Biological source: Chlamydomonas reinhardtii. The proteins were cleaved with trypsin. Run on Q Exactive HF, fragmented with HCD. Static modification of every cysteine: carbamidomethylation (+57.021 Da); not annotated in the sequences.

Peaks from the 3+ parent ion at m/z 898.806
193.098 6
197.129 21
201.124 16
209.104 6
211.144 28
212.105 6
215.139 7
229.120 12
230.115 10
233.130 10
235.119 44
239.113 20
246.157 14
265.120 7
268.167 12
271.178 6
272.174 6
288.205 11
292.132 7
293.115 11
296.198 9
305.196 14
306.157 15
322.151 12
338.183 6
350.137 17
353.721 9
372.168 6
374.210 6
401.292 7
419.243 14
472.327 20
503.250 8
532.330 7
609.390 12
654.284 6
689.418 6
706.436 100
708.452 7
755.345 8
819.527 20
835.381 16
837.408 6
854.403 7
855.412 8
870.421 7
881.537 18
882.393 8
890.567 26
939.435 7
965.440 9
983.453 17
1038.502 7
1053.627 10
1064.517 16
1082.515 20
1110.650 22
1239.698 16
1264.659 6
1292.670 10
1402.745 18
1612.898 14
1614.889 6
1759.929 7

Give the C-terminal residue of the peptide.
It is arginine (R).

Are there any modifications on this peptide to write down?
No reportable modification.

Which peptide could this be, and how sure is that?
LDSGDGVTHTVPIYEGYALPHAILR
Estimated confidence: secure

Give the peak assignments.
197.129 is int. VP, 201.124 is a2, 209.104 is int. HA, 211.144 is int. PI, 229.120 is b2, 235.119 is int. PH, 239.113 is int. TH, 265.120 is int. YE-CO, 271.178 is y2-NH3, 288.205 is y2, 292.132 is int. GYA, 293.115 is int. YE, 305.196 is y5++, 306.157 is int. PHA, 338.183 is int. VTH, 350.137 is int. YEG, 353.721 is y6++, 374.210 is int. PIY, 401.292 is y3, 419.243 is int. ALPH, 472.327 is y4, 503.250 is int. PIYE, 532.330 is int. PHAIL, 609.390 is y5, 689.418 is y6-NH3, 706.436 is y6, 819.527 is y7, 854.403 is a9, 855.412 is a9 iso1, 882.393 is b9, 890.567 is y8, 965.440 is b10-H2O, 983.453 is b10, 1053.627 is y9, 1064.517 is b11-H2O, 1082.515 is b11, 1110.650 is y10, 1239.698 is y11, 1264.659 is a13, 1292.670 is b13, 1402.745 is y12, 1612.898 is y14

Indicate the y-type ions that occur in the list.
y2, y3, y4, y5, y6, y7, y8, y9, y10, y11, y12 and y14.

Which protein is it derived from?
Actin (P53498), residues 155 to 179.